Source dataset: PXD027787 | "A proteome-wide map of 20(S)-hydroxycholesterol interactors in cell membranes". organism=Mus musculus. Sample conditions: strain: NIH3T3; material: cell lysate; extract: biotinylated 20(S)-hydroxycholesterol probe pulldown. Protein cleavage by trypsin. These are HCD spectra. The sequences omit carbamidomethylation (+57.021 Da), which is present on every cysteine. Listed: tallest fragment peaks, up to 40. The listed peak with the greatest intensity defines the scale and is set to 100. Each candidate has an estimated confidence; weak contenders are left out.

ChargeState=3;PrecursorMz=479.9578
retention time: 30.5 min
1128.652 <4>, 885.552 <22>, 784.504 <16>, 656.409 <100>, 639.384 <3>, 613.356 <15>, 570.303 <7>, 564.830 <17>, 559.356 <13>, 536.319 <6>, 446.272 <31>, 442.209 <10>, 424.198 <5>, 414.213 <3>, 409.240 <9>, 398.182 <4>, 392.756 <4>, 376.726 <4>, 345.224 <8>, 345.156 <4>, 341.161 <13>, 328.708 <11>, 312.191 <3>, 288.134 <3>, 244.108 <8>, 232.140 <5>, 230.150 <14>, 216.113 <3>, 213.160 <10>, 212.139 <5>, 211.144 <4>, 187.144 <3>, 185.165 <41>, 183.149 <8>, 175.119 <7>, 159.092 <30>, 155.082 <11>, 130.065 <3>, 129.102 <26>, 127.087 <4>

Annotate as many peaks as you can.
127.087 internal PG-CO
155.082 internal PG
159.092 immonium W
175.119 y1
183.149 internal PI-CO
185.165 a2
211.144 internal PI
212.139 internal TK-H2O
213.160 b2
216.113 internal GW-CO
230.150 internal TK
232.140 y2
244.108 internal GW
288.134 internal WT
312.191 internal PIT
328.708 y6++
341.161 internal PGW
345.156 internal GWT
345.224 y3
392.756 y7++
409.240 y11+++
442.209 internal PGWT
446.272 y4
536.319 y9++
559.356 y5
564.830 y10++
570.303 internal PGWTK
613.356 y11++
639.384 y6-NH3
656.409 y6
784.504 y7
885.552 y8
1128.652 y10

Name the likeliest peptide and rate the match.
LVPGWTKPITIGR [confident]